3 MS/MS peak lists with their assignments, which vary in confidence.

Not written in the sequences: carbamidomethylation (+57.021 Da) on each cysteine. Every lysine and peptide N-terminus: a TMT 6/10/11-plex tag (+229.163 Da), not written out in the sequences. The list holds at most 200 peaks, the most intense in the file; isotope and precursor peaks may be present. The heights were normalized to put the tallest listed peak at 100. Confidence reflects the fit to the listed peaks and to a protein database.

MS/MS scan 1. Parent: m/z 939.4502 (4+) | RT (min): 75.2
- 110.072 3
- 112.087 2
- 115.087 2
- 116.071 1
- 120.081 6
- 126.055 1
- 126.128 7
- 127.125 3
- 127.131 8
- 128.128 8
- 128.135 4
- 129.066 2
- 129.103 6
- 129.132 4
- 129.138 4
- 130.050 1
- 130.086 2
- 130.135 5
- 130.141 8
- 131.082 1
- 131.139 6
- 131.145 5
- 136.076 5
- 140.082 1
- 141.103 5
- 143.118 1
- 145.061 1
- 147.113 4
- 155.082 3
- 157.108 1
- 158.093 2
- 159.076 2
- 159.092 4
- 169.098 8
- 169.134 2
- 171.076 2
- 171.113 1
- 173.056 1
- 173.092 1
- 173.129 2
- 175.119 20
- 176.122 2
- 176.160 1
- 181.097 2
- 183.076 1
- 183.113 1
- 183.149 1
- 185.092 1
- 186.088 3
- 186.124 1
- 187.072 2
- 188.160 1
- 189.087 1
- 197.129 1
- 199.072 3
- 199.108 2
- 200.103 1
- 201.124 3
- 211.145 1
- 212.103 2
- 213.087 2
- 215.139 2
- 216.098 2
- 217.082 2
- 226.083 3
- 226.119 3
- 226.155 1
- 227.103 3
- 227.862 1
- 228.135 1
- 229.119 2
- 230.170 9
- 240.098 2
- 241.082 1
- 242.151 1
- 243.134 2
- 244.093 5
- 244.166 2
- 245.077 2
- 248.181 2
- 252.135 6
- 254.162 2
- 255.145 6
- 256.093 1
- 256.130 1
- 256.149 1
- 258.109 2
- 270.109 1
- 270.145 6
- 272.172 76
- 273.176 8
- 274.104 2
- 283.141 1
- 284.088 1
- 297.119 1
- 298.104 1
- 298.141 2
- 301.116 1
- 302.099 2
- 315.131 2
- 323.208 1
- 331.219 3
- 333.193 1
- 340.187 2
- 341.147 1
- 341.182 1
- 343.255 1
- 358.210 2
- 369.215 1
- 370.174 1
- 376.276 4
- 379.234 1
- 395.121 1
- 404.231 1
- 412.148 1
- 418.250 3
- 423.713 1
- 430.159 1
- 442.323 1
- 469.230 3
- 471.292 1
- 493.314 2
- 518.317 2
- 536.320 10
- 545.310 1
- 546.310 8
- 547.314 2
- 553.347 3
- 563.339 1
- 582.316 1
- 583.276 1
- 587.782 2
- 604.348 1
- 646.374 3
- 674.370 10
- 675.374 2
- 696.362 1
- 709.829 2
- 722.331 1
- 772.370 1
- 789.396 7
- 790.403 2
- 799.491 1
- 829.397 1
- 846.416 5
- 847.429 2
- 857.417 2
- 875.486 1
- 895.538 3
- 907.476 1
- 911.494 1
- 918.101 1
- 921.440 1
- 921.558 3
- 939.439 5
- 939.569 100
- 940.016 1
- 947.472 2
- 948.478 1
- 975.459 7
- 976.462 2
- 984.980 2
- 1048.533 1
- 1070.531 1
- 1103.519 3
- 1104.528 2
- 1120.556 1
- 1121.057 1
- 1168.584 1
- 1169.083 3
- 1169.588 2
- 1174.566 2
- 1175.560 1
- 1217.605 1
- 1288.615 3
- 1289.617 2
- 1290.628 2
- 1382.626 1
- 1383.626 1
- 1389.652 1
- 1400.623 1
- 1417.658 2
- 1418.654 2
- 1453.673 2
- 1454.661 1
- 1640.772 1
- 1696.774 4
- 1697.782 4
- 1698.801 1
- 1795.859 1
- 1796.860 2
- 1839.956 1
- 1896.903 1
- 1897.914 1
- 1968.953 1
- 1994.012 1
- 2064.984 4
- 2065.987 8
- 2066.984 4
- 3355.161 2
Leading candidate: TSQQN[+0.9840]GEQANEPATVGSVAGGGRYDNLVGMFDPR as its M+2 isotope
Reliability: 0.90
PTMs: deamidation on N5
Theoretical neutral mass: 3751.7699 Da
Peak annotations:
175.119  y1
272.172  y2
722.331  y6
1048.533  y9
1168.584  y23++
331.219  b1
418.250  b2
546.310  b3
674.370  b4
789.396  b5
846.416  b6
975.459  b7
1103.519  b8
1174.566  b9
157.108  y1-H2O
158.093  y1-NH3
254.162  y2-H2O
255.145  y2-NH3
370.174  y3-NH3
772.370  b5-NH3
829.397  b6-NH3
1400.623  b11-NH3
518.317  a3
646.374  a4
947.472  a7
129.066  AG internal
141.103  PA-CO internal
143.118  VA-CO internal
145.061  GS internal
155.082  AT-H2O internal
159.076  GE-CO internal
169.098  PA internal
171.113  VA internal
173.056  N[+0.9840]G internal
173.092  AT internal
173.129  TV-CO internal
183.113  TV-H2O internal
185.092  DP-CO internal
186.088  AN internal
187.072  GE internal
199.108  EP-CO internal
200.103  QA internal
201.124  TV internal
213.087  DP internal
216.098  SQ internal
227.103  EP internal
228.135  NL internal
240.098  EQ-H2O internal
244.093  QN[+0.9840] internal
252.135  PAT-H2O internal
258.109  EQ internal
270.145  PAT internal
284.088  N[+0.9840]GE-H2O internal
297.119  GEQ-H2O internal
298.141  EPA internal
301.116  QN[+0.9840]G internal
302.099  N[+0.9840]GE internal
315.131  GEQ internal
341.147  NEP internal
369.215  PATV internal
430.159  QN[+0.9840]GE internal
112.087  Imm-R-NH3
120.081  Imm-F
136.076  Imm-Y
230.170  cleaved tag
126.128  reporter ion
127.125  reporter ion
127.131  reporter ion
128.128  reporter ion
128.135  reporter ion
129.132  reporter ion
129.138  reporter ion
130.135  reporter ion
130.141  reporter ion
131.139  reporter ion
131.145  reporter ion
176.122  y1 M+1
256.149  y2-NH3 M+1
273.176  y2 M+1
547.314  b3 M+1
675.374  b4 M+1
790.403  b5 M+1
948.478  a7 M+1
976.462  b7 M+1
1104.528  b8 M+1
1169.083  y23++ M+1
1169.588  y23++ M+2
1175.560  b9 M+1

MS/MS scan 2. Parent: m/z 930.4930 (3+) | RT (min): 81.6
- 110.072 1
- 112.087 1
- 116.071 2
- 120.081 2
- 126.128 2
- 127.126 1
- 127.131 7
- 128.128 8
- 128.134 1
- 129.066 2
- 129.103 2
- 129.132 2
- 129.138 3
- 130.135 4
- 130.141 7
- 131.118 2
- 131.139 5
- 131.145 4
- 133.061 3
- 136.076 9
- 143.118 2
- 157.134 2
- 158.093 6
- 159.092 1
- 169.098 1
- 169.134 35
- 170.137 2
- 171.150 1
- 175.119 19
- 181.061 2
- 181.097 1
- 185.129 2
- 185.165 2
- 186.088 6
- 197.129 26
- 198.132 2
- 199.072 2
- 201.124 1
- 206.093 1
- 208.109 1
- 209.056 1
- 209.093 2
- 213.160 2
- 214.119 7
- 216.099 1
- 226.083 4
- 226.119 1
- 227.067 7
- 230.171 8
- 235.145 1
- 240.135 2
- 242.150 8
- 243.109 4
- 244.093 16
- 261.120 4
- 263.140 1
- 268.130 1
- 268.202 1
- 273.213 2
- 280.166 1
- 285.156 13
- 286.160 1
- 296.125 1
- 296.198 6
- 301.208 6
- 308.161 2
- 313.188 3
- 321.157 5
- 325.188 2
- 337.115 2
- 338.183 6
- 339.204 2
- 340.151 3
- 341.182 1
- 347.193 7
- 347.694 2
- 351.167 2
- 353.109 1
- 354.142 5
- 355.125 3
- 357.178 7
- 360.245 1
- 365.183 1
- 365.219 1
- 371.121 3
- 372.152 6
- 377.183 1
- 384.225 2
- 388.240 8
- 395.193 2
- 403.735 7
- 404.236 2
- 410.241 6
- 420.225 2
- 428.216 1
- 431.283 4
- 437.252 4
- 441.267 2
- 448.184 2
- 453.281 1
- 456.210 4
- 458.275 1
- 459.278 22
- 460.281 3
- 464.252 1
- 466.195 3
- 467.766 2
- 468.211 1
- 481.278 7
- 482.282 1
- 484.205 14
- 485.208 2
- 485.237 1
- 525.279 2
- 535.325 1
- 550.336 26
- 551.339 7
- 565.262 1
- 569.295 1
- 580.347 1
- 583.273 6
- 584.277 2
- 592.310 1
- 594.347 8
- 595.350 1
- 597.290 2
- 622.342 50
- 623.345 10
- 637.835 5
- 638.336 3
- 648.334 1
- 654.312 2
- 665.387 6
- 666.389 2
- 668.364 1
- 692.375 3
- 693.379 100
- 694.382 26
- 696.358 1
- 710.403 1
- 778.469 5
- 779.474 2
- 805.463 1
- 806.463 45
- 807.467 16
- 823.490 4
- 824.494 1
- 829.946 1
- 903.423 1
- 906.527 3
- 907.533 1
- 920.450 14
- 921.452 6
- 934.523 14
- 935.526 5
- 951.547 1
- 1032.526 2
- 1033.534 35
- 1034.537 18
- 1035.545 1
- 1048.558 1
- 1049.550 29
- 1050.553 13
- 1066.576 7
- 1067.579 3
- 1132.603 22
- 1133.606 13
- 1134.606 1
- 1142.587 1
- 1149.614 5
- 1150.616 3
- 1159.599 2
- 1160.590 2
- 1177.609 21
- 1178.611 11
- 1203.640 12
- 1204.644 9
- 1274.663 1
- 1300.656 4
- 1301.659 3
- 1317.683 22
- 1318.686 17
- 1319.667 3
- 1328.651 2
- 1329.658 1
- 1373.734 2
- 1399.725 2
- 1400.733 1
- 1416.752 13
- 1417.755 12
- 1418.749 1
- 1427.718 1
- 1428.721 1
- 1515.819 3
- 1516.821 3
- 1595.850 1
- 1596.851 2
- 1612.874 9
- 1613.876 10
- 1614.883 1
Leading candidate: ASAYALQDQPVVNAVID[-18.0106]GTDIVYR
Reliability: 0.40
Also possible: ASAYALQDQPVVNAVIDGTD[-18.0106]IVYR [0.40]; ASAYALQDQPVVNAVIDGT[-18.0106]DIVYR [0.10]
The fragments leave the site open.
Peak annotations (first sequence):
175.119  y1
338.183  y2
437.252  y3
550.336  y4
920.450  y8
1033.534  y9
1132.603  y10
1203.640  y11
1317.683  y12
1416.752  y13
1515.819  y14
1612.874  y15
301.208  b1
388.240  b2
459.278  b3
622.342  b4
693.379  b5
806.463  b6
934.523  b7
1049.550  b8
1177.609  b9
1274.663  b10
1373.734  b11
158.093  y1-NH3
321.157  y2-NH3
420.225  y3-NH3
648.334  y5-NH3
903.423  y8-NH3
1300.656  y12-NH3
1399.725  y13-NH3
1595.850  y15-NH3
441.267  b3-H2O
1032.526  b8-NH3
1159.599  b9-H2O
1160.590  b9-NH3
273.213  a1
360.245  a2
431.283  a3
594.347  a4
665.387  a5
778.469  a6
906.527  a7
1149.614  a9
157.134  AL-CO internal
169.134  PV-CO internal
185.129  AL internal
185.165  VI-CO internal
186.088  NA internal
197.129  PV internal
213.160  VI internal
214.119  VN internal
216.099  QD-CO internal
226.119  QP internal
235.145  VY-CO internal
242.150  LQ internal
244.093  QD internal
263.140  VY internal
268.130  ID[-18.0106]G internal
285.156  VNA internal
296.198  PVV internal
313.188  ALQ internal
325.188  QPV internal
357.178  LQD internal
371.121  D[-18.0106]GTD internal
372.152  QDQ internal
384.225  VVNA internal
410.241  PVVN internal
428.216  ALQD internal
481.278  PVVNA internal
485.237  LQDQ internal
580.347  PVVNAV internal
112.087  Imm-R-NH3
136.076  Imm-Y
230.171  cleaved tag
126.128  reporter ion
127.126  reporter ion
127.131  reporter ion
128.128  reporter ion
128.134  reporter ion
129.132  reporter ion
129.138  reporter ion
130.135  reporter ion
130.141  reporter ion
131.139  reporter ion
131.145  reporter ion
170.137  PV-CO internal M+1
198.132  PV internal M+1
286.160  VNA internal M+1
460.281  b3 M+1
482.282  PVVNA internal M+1
551.339  y4 M+1
595.350  a4 M+1
623.345  b4 M+1
666.389  a5 M+1
694.382  b5 M+1
779.474  a6 M+1
807.467  b6 M+1
907.533  a7 M+1
921.452  y8 M+1
935.526  b7 M+1
1034.537  y9 M+1
1035.545  y9 M+2
1050.553  b8 M+1
1133.606  y10 M+1
1134.606  y10 M+2
1150.616  a9 M+1
1178.611  b9 M+1
1204.644  y11 M+1
1301.659  y12-NH3 M+1
1318.686  y12 M+1
1400.733  y13-NH3 M+1
1417.755  y13 M+1
1418.749  y13 M+2
1516.821  y14 M+1
1596.851  y15-NH3 M+1
1613.876  y15 M+1
1614.883  y15 M+2

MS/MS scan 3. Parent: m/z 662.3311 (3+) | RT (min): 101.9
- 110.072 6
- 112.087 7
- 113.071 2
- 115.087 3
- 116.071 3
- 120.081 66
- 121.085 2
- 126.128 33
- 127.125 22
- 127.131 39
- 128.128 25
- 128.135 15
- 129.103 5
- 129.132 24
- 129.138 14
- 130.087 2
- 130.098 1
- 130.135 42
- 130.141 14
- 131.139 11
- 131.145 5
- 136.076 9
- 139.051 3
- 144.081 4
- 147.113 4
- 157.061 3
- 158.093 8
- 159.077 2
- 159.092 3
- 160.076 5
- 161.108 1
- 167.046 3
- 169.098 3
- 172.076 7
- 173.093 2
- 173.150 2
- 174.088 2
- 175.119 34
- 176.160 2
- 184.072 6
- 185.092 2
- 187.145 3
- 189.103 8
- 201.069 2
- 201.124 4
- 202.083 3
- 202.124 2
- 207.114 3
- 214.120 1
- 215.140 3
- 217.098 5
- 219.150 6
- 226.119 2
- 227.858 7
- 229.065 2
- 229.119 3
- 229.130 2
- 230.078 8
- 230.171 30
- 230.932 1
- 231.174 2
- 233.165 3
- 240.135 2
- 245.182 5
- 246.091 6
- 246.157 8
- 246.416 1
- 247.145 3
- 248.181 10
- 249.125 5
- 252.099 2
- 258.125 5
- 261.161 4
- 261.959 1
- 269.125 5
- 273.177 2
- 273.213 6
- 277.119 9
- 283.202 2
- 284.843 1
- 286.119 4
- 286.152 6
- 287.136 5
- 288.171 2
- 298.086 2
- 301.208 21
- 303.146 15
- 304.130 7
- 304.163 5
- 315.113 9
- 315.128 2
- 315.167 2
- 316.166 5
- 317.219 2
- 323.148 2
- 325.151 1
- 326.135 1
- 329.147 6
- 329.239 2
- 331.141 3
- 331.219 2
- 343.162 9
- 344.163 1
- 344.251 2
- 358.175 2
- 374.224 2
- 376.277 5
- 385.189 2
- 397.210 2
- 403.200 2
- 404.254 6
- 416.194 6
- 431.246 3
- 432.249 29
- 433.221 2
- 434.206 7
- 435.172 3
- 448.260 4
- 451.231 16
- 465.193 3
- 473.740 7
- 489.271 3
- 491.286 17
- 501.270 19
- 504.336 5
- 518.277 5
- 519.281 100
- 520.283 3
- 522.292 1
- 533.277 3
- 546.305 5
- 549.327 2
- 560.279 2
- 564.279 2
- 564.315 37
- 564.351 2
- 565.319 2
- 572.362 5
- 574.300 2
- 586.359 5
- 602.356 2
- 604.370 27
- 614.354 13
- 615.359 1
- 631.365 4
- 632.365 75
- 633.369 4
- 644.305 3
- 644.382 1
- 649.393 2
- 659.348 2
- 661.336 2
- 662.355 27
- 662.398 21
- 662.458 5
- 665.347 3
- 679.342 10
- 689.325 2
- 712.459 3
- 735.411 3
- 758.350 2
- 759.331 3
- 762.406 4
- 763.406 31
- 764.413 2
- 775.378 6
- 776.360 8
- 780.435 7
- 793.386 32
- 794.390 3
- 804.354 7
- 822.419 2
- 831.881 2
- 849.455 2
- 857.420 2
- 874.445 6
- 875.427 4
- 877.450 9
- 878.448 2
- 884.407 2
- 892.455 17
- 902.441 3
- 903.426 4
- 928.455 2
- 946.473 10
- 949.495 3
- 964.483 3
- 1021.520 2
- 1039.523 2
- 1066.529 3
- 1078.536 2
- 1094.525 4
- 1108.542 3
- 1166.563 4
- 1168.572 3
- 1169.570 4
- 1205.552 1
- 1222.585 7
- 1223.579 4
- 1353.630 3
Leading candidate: AMSIMNS[-18.0106]FVNDIFER
Reliability: 0.90
PTMs: dehydration on S7
Theoretical neutral mass: 1983.9749 Da
Peak annotations:
175.119  y1
304.163  y2
451.231  y3
226.119  y3++
564.315  y4
679.342  y5
793.386  y6
892.455  y7
1039.523  y8
1108.542  y9
1222.585  y10
1353.630  y11
301.208  b1
432.249  b2
519.281  b3
632.365  b4
763.406  b5
877.450  b6
946.473  b7
158.093  y1-NH3
286.152  y2-H2O
287.136  y2-NH3
433.221  y3-H2O
434.206  y3-NH3
546.305  y4-H2O
775.378  y6-H2O
776.360  y6-NH3
874.445  y7-H2O
875.427  y7-NH3
1021.520  y8-H2O
1205.552  y10-NH3
501.270  b3-H2O
614.354  b4-H2O
928.455  b7-H2O
273.213  a1
404.254  a2
491.286  a3
604.370  a4
735.411  a5
849.455  a6
184.072  NS[-18.0106] internal
189.103  S[-18.0106]F-CO internal
201.124  SI internal
202.083  ND-CO internal
214.120  VN internal
217.098  S[-18.0106]F internal
219.150  FV-CO internal
229.119  DI internal
230.078  ND internal
233.165  IF-CO internal
246.091  MN internal
247.145  FV internal
249.125  FE-CO internal
261.161  IF internal
277.119  FE internal
315.113  MNS[-18.0106] internal
316.166  S[-18.0106]FV internal
329.147  VND internal
331.141  NS[-18.0106]F internal
343.162  NDI internal
112.087  Imm-R-NH3
120.081  Imm-F
230.171  cleaved tag
126.128  reporter ion
127.125  reporter ion
127.131  reporter ion
128.128  reporter ion
128.135  reporter ion
129.132  reporter ion
129.138  reporter ion
130.135  reporter ion
130.141  reporter ion
131.139  reporter ion
131.145  reporter ion
121.085  Imm-F M+1
231.174  cleaved tag M+1
344.163  NDI internal M+1
520.283  b3 M+1
565.319  y4 M+1
615.359  b4-H2O M+1
633.369  b4 M+1
764.413  b5 M+1
794.390  y6 M+1
878.448  b6 M+1
1223.579  y10 M+1

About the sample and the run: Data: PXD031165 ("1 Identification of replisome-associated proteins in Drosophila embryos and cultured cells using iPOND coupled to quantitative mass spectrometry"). Organism(s): Drosophila melanogaster. EdU pulse (about 10 min) or thymidine chase (30 min), formaldehyde fixation, click biotinylation, streptavidin capture; trypsin digestion, TMT10plex labelling, MudPIT LC-MS/MS on Exploris 480 (embryos) or Q Exactive HF (S2 cells), Proteome Discoverer search results. Sample conditions: extract: iPOND streptavidin pull-down of EdU-labelled nascent chromatin; multiplexed conditions: EdU pulse and thymidine chase replicates. The proteins had been digested by trypsin. Fragmentation | HCD.